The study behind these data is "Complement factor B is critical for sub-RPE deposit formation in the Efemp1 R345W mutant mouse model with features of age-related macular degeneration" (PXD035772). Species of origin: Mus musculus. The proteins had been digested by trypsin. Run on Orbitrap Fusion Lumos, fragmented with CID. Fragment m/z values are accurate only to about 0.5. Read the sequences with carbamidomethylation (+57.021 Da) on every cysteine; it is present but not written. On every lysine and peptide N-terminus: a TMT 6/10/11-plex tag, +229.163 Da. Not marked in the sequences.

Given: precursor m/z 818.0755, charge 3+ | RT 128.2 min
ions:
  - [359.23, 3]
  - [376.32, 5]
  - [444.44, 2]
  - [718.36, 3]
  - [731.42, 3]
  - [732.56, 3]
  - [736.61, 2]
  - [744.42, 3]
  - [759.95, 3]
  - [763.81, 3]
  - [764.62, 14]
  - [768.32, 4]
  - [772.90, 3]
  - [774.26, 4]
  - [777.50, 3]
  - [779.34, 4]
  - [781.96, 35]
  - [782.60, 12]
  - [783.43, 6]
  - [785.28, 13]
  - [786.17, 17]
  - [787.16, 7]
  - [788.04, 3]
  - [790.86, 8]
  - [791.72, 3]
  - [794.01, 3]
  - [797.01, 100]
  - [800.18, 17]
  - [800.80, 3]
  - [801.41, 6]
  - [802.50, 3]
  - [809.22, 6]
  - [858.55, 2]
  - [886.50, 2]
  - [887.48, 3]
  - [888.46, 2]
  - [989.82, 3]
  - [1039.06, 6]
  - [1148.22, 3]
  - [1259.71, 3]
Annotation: y_1 (376.32) | y_4 (731.42) | y_5 (887.48) | y_5^2 (444.44) | b_4 (764.62)
Interpretation: EEEM[Oxidation]GEEEEVEREIIK [fairly high]
Modifications: oxidation on M4; Explained intensity: 8%; Backbone bonds with an ion: 4 of 15; Organism: Mus musculus; Measured neutral mass: 2451.205 Da; Residues whose order the peaks leave open: E1-M4, G5-E11, E13-I15